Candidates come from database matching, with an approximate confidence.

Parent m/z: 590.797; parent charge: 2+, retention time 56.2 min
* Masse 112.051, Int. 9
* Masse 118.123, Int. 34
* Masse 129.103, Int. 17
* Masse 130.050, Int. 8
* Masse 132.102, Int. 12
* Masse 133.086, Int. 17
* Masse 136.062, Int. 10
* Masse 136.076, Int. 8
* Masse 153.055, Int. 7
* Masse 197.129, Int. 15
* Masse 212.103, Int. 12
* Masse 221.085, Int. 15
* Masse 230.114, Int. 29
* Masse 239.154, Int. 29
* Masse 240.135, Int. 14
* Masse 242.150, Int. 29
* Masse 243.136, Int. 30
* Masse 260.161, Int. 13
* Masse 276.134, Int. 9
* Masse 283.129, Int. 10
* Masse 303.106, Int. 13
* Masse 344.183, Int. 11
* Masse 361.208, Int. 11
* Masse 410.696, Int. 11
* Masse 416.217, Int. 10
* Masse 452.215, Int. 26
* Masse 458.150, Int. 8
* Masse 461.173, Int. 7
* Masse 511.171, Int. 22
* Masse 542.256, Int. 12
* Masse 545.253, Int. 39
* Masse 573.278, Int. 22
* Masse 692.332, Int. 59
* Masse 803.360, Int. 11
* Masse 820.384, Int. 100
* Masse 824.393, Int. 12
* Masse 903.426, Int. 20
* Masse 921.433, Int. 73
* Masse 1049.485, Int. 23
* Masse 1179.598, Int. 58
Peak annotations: 132.102 is y_1, 212.103 is QT-H2O internal, 230.114 is QT internal, 240.135 is b_2-H2O, 242.150 is y_2-H2O, 243.136 is y_2-NH3, 260.161 is y_2, 276.134 is FQ internal, 344.183 is y_3-NH3, 361.208 is y_3, 410.696 is b_7++, 416.217 is b_4, 452.215 is b_8-H2O++, 545.253 is b_5, 692.332 is b_6, 803.360 is b_7-NH3, 820.384 is b_7, 903.426 is b_8-H2O, 921.433 is b_8, 1049.485 is b_9
Potential peptides:
1) KESAEFQTQL	99%
Molecular formula: C51H81N13O19; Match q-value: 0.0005; Neutral mass: 1179.579 Da; Order taken from the database: K1-A4

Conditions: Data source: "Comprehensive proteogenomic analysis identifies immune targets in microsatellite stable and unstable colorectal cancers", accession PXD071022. The sample material stems from Homo sapiens. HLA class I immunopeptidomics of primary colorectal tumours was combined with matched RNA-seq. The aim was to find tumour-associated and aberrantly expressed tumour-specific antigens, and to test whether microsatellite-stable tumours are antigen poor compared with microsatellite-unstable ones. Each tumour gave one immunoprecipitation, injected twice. Conditions of this sample: material: primary tumor tissue (colon); clinical group: colorectal adenocarcinoma; extract: HLA class I peptides (W6/32 immunoprecipitation). The peptides were analyzed without enzymatic digestion. The data come from Orbitrap Ascend.